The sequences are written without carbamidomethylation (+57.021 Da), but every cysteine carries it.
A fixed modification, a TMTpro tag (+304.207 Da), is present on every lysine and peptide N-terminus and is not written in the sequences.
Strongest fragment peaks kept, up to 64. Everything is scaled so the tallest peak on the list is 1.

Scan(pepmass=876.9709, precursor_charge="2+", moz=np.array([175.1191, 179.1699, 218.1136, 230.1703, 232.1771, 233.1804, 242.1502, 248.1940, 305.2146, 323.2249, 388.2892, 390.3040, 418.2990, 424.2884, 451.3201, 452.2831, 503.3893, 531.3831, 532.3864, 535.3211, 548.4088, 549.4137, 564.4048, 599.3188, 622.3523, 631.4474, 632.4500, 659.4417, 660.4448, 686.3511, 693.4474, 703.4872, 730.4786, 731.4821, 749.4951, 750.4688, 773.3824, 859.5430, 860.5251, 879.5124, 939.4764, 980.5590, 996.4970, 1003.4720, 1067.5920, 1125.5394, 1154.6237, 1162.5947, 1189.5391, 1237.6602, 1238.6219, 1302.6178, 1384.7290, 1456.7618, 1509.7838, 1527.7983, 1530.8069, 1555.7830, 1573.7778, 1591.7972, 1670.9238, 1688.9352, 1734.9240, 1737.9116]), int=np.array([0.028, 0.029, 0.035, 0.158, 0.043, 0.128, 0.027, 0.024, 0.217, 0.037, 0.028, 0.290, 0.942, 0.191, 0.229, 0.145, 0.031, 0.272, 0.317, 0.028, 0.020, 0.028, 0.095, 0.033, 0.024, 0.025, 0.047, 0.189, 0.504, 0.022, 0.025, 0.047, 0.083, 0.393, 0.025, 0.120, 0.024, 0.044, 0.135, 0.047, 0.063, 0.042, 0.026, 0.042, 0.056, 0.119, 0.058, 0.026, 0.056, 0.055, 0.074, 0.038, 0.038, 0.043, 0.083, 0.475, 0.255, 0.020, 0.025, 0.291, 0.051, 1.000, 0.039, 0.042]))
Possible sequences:
* FM[Oxidation]SSTEGEIK - 0.90
Molecular formula: C64[13C]14H127N13[15N]4O25S
Theoretical neutral mass: 1751.9261 Da
Source protein: Collagen alpha-1(III) chain (COL3A1, A0A9F2QZ14)
Position in protein: 1391-1400
Protein's organism: Python bivittatus
Observed mass: 1751.927 Da
Order not fixed by the main ion series: none
Annotation: cleaved tag at 305.21, a(1) at 424.29, y(1) at 451.32, b(1) at 452.28, b(2)-CH4SO at 535.32, y(2) at 564.40, b(2) at 599.32, b(3)-CH4SO at 622.35, b(3) at 686.35, y(3) at 693.45, y(4) at 750.47, b(4) at 773.38, y(5) at 879.51, b(6)-CH4SO at 939.48, y(6) at 980.56, b(7)-CH4SO at 996.50, b(6) at 1003.47, y(7) at 1067.59, b(8)-CH4SO at 1125.54, y(8) at 1154.62, b(8) at 1189.54, y(9)-CH4SO at 1237.66, b(9)-CH4SO at 1238.62, b(9) at 1302.62

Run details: The sample material stems from Python bivittatus. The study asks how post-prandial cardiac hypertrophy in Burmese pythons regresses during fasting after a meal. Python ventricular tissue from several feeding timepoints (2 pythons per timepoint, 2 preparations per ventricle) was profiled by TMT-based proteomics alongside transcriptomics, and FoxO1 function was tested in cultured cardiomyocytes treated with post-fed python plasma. Conditions of this sample: material: heart ventricle tissue; mixed: pooled feeding timepoints (TMT multiplex). The protease used was trypsin. Acquisition was done on Q Exactive HF-X. The peak lists were processed by MaxQuant, which moves fragments of known charge to their 1+ m/z.